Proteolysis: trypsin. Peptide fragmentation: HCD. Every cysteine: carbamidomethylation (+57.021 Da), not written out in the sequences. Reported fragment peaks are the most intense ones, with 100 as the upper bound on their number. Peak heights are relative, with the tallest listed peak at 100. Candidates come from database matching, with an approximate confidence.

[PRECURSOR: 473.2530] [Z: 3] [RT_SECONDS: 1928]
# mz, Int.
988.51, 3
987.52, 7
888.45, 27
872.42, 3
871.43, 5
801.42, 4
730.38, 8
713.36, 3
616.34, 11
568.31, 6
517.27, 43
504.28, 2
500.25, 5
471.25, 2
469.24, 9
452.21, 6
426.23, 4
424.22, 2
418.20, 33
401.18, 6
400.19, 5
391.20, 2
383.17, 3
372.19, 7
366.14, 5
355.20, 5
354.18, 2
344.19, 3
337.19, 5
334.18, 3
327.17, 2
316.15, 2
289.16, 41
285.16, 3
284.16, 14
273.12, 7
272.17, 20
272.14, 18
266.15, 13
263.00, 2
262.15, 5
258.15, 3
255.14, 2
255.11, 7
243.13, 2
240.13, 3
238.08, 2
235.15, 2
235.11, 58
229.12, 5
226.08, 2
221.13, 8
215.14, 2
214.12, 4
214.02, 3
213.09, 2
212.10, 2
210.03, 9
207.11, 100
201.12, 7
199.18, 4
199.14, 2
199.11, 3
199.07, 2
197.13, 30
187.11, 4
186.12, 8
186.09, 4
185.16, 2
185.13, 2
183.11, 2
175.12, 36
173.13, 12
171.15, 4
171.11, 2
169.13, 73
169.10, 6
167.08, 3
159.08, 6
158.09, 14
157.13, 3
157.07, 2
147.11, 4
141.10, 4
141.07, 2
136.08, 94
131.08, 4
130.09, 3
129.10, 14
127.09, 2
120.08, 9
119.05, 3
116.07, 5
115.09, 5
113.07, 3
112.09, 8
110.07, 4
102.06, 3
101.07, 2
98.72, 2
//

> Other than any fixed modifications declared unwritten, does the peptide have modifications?
Negative.

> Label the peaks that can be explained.
imm E at 102.06 | imm R-NH3 at 112.09 | int SA-CO at 131.08 | imm Y at 136.08 | int SA-H2O at 141.07 | y_1-NH3 at 158.09 | int SA at 159.08 | int VS-H2O at 169.10 | int VP-CO at 169.13 | int VV-CO at 171.15 | y_1 at 175.12 | int AN at 186.09 | int NV-CO at 186.12 | int VS at 187.11 | int VP at 197.13 | int VV at 199.14 | int VE-CO at 201.12 | a_2 at 207.11 | int NV at 214.12 | int VE at 229.12 | b_2 at 235.11 | int VSA-H2O at 240.13 | int SAN-H2O at 255.11 | int VSA at 258.15 | int PVS-H2O at 266.15 | y_2-NH3 at 272.14 | int SAN at 273.12 | int PVS at 284.16 | int ANV at 285.16 | y_2 at 289.16 | b_3 at 334.18 | int PVSA at 355.20 | int VSAN at 372.19 | y_3-H2O at 400.19 | y_3-NH3 at 401.18 | y_3 at 418.20 | int PVSAN at 469.24 | y_4-NH3 at 500.25 | y_4 at 517.27 | int PVSANV at 568.31 | y_5 at 616.34 | y_6-NH3 at 713.36 | y_6 at 730.38 | y_7 at 801.42 | y_8-NH3 at 871.43 | y_8 at 888.45 | y_9 at 987.52

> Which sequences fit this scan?
#1 AYVPVSANVVENR (0.99)

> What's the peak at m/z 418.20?
Ion y_3 is the peak at m/z 418.20: the last 3 residues (ENR), charge 1+.

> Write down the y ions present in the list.
y1, y2, y3, y4, y5, y6, y7, y8 and y9.

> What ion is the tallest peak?
Identity of m/z 207.11: a_2 - the first 2 residues (AY), charge 1+, minus CO.